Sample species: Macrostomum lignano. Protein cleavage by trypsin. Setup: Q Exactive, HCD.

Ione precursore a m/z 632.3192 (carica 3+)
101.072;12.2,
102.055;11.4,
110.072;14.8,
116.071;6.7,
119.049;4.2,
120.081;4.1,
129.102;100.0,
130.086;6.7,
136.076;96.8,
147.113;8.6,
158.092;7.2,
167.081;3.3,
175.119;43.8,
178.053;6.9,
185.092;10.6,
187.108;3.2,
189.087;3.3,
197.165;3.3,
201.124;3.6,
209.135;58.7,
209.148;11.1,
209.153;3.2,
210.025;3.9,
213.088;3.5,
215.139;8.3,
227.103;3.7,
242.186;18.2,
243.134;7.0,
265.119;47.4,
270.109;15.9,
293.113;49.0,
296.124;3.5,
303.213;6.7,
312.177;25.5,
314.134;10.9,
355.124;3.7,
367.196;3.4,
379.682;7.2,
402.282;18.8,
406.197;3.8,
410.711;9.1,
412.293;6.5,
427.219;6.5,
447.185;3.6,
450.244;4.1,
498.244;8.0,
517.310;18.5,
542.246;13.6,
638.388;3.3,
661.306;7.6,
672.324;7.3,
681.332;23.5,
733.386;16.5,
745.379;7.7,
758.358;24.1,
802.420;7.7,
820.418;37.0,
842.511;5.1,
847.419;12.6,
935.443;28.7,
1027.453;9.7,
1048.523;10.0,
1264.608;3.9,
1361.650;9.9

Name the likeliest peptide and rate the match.
YELKPSELDSTDDVKR
Confidence: 99%
Alternative assignments: none in contention

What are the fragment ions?
imm. E 102.06, imm. Y 136.08, y1-NH3 158.09, int(PS-H2O) 167.08, y1 175.12, int(PS) 185.09, int(ST) 189.09, int(EL-CO) 215.14, int(LK) 242.19, int(EL) 243.13, a2 265.12, b2 293.11, int(PSE-H2O) 296.12, y2 303.21, int(PSE) 314.13, y6(2+) 367.20, y3 402.28, b3 406.20, y7(2+) 410.71, int(PSEL) 427.22, y4 517.31, int(PSELD) 542.25, y12-H2O(2+) 672.32, y12(2+) 681.33, y6 733.39, y13(2+) 745.38, y7 820.42, b7 847.42, y8 935.44, y9 1048.52, y11 1264.61, y12 1361.65